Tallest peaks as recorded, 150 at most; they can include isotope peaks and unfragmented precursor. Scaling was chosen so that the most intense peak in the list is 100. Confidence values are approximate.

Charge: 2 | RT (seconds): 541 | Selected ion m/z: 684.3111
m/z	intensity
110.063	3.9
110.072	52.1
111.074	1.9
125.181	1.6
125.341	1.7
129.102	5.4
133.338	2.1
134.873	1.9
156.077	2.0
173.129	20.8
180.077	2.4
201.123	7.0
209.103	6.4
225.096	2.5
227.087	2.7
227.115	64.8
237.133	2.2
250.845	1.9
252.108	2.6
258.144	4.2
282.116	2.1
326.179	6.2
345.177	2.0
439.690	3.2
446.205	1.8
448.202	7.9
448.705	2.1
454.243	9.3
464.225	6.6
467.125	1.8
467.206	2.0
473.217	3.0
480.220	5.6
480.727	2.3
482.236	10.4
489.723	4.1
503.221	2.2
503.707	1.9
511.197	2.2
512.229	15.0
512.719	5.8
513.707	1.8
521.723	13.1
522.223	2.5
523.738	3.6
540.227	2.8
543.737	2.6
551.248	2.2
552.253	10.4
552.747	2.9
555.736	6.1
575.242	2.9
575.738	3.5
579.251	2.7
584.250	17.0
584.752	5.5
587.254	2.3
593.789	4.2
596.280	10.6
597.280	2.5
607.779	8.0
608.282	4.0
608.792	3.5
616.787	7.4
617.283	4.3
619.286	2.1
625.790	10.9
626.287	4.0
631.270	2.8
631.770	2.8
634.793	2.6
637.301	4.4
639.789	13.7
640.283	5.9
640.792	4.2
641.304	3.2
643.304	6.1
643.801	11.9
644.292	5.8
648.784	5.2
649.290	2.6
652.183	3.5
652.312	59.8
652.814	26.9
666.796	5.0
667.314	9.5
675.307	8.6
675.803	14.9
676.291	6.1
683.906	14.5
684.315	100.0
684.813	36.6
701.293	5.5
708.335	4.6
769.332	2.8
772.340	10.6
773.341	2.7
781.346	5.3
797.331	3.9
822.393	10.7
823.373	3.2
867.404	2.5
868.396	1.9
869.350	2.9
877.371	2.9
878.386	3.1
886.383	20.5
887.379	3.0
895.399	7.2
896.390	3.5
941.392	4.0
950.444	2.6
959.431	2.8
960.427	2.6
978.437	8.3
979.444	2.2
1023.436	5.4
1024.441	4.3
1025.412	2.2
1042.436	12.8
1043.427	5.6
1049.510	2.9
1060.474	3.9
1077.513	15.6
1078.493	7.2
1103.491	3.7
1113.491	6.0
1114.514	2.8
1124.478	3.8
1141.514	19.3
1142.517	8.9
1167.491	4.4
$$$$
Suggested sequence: SLGSHNANNM(ox)VHA
Reliability: 0.99
Modifications: oxidation on M10
Precursor error: +2.1 ppm
Explained intensity: 59%
Bond coverage: 11 of 12
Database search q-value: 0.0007
Neutral mass: 1366.608 Da
Cleavage: one end was not made by the enzyme
Order not fixed by the main ion series: S1-L2
Fragment ions: y2 = 227.115, y3 = 326.179, y4 = 473.217, y5 = 587.254, y6 = 701.293, y7 = 772.340, y8 = 886.383, y9 = 1023.436, y9^2+ = 512.229, y10^2+ = 555.736, y11 = 1167.491, y11^2+ = 584.250, b2 = 201.123, b3 = 258.144, b4 = 345.177, b5 = 482.236, b6 = 596.280, b7 = 667.314, b8 = 781.346, b9 = 895.399, b9^2+ = 448.202, b10 = 1042.436, b10^2+ = 521.723, b11 = 1141.514, b12^2+ = 639.789, y2-H2O = 209.103, y6-CH4SO = 637.301, y8-NH3 = 869.350, y9-NH3^2+ = 503.707, y10-CH4SO^2+ = 523.738, y11-CH4SO = 1103.491, y11-CH4SO^2+ = 552.253, y11-H2O^2+ = 575.242, y11-NH3^2+ = 575.738, b5-H2O = 464.225, b6-NH3 = 579.251, b9-NH3 = 878.386, b9-NH3^2+ = 439.690, b10-CH4SO = 978.437, b10-NH3 = 1025.412, b10-H2O^2+ = 512.719, b11-NH3 = 1124.478, b12-NH3^2+ = 631.270, a2 = 173.129, a5 = 454.243, a9 = 867.404, p-CH4SO^2+ = 652.312, p-H2O^2+ = 675.307, p-NH3^2+ = 675.803, int. SH = 225.096, int. VH = 237.133, int. HN = 252.108, imm(H) = 110.072, imm(H) iso1 = 111.074, b9^2+ iso1 = 448.705, b10^2+ iso1 = 522.223, y11^2+ iso1 = 584.752, b6 iso1 = 597.280, b12-NH3^2+ iso1 = 631.770, p-CH4SO^2+ iso1 = 652.814, y7 iso1 = 773.341, y8 iso1 = 887.379, b10-CH4SO iso1 = 979.444, y9 iso1 = 1024.441, b11 iso1 = 1142.517

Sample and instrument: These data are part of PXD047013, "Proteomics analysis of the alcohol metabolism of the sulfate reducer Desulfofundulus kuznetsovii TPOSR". Sampled organism(s): Desulfofundulus sp. TPOSR. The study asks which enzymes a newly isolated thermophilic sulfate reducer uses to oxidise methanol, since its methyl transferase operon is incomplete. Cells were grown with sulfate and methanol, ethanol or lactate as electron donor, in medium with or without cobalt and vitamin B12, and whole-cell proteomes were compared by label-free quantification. Sample conditions: strain: TPOSR (DSM 110707); genome: GCF_011393055.1; material: cells; treatment: lactate (20 mM) as electron donor; time: mid-exponential phase. The digesting enzyme was trypsin. Setup: Orbitrap Exploris 480, HCD.